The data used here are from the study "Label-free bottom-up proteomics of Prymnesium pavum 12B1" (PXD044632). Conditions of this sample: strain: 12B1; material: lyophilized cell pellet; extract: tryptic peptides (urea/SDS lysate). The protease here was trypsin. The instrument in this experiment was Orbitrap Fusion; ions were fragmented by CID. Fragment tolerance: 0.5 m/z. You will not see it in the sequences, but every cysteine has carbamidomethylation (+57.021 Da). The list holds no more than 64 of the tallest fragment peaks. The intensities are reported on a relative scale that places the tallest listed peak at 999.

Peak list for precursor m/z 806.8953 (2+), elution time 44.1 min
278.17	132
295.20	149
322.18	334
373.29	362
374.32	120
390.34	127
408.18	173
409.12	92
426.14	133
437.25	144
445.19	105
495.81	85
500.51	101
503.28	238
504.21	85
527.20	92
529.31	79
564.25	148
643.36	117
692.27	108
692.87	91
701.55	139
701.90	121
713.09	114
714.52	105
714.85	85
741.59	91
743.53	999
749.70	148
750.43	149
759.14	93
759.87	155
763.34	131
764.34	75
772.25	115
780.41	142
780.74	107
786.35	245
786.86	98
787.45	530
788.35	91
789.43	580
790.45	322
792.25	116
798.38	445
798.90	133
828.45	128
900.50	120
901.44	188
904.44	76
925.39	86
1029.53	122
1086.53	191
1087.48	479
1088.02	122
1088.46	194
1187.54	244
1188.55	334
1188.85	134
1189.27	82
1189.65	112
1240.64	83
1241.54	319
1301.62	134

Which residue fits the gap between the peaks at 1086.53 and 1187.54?
The gap is 101.01, which matches threonine (T), residue mass 101.05.

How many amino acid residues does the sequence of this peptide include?
Residue count: 16.

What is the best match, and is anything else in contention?
- NPTLTGENPSTGAPTR: secure

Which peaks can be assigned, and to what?
295.20 (b3-H2O), 373.29 (y3), 374.32 (y3 isotope), 408.18 (b4-H2O), 426.14 (b4), 527.20 (b5), 701.55 (y14++), 786.35 (y8), 900.50 (y9), 1029.53 (y10), 1086.53 (y11), 1187.54 (y12), 1240.64 (b13)

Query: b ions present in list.
b4, b5 and b13.

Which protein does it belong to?
Pentapeptide repeat-containing protein (AB1Y20_009501, A0AB34K2C4), residues 181 to 196.

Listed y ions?
y3, y8, y9, y10, y11, y12 and y14.

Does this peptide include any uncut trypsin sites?
Missed cleavages: none.